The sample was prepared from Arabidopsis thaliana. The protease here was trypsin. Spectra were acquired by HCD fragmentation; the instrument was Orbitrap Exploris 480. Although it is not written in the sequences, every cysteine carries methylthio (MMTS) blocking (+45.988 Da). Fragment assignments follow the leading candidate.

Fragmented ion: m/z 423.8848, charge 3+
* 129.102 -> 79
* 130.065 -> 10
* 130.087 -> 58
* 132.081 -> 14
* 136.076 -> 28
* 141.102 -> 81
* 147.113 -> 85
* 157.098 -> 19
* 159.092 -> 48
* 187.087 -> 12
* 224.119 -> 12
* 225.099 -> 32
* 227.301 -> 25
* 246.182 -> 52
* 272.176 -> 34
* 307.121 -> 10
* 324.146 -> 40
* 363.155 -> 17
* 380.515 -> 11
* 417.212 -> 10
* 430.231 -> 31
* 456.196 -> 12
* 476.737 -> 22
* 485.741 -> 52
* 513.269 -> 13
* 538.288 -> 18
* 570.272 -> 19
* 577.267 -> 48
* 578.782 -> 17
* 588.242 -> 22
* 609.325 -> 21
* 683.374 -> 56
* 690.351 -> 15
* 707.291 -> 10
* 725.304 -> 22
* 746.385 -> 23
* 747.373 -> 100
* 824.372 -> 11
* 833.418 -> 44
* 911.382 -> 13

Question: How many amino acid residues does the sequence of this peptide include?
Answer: The peptide is 10 residues long.

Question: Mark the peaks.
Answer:
ion	m/z
y1	147.113
y2	246.182
y4	538.288
y5	609.325
y6	746.385
y7	833.418
y7++	417.212
y8++	485.741
y9++	578.782
y1-H2O	129.102
y1-NH3	130.087
y8-H2O++	476.737
y9-NH3++	570.272
a2	272.176
internal-HS	225.099
internal-WH	324.146
immonium Y	136.076
immonium W	159.092

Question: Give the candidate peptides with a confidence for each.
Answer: LWHSHAYEVK
How sure: 99%
Lower-ranked matches: none close

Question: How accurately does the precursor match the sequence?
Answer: Expected m/z 423.8840; deviation +1.9 ppm.

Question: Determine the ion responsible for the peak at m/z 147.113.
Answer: The peak at m/z 147.113 is assigned to y1, which represents the last residue (K), charge 1+.

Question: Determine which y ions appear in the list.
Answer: y1, y2, y4, y5, y6, y7, y8 and y9.

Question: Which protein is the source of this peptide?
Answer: Oil body-associated protein 2C (OBAP2C, Q9C7N3), residues 107 to 116 (shared; other genes: 1).